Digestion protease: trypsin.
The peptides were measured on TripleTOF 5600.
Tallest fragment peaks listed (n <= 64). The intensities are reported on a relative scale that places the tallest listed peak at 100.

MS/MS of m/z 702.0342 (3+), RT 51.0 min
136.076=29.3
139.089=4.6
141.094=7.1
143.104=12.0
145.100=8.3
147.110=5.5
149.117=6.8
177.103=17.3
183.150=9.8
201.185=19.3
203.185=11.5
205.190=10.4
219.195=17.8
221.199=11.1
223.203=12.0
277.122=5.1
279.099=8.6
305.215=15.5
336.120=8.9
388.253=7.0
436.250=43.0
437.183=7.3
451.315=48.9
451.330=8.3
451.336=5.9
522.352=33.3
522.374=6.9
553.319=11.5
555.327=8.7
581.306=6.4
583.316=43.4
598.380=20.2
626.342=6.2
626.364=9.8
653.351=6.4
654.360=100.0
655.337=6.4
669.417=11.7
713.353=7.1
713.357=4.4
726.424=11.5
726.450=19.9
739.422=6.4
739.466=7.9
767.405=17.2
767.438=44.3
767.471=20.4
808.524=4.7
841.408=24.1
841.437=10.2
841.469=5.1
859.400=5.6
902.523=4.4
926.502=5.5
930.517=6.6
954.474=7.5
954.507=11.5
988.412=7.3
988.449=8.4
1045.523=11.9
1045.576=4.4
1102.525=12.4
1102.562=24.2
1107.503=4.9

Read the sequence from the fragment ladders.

The precursor is at m/z 702.0342, its charge is 3+, and its neutral mass is 2103.081 Da.

Reading from the C-terminal end, the y series starts at water plus a proton (19.018):
y1 451.315: +432.297 = K(+304.21)
y2 522.352: +71.037 = A
y3 669.417: +147.065 = F
y4 726.450: +57.033 = G
Gap from the last y ion to MH+: 1377.64 = a stretch that the mass alone does not identify

Take a proton (1.007) as the start and read the b series from the N-terminus:
b1 436.250: +435.243 = M with the terminal +304.21
b2 583.316: +147.066 = F
b3 654.360: +71.044 = A
b4 767.438: +113.078 = L/I
b5 930.517: +163.079 = Y
b7 1102.562: +172.045 = a mass that would fit D + G

Given the precursor mass, the b ion at 1102.562 and the y ion at 726.450 break bonds that are 276.08 apart: a mass that would fit E + M(+15.99)

Reading, N- to C-terminus: [+304.2054]-MFALY<gap 172.045><gap 276.08>GFAK[+304.2054] (unresolved stretches are given as masses). L stands for leucine or isoleucine, which have the same mass.

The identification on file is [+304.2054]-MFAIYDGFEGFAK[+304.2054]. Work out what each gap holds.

Gap 172.045 -> DG (172.048)
Gap 276.08 -> FE (276.111)
Total: 2103.096 Da calculated, 2103.081 Da from the precursor.

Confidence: high
Interpreted peaks:
136.076  imm. Y
436.250  b_1
451.315  y_1
522.352  y_2
555.327  a_2
583.316  b_2
626.364  a_3
654.360  b_3
669.417  y_3
726.450  y_4
767.438  b_4
930.517  b_5
1045.523  b_6
1102.562  b_7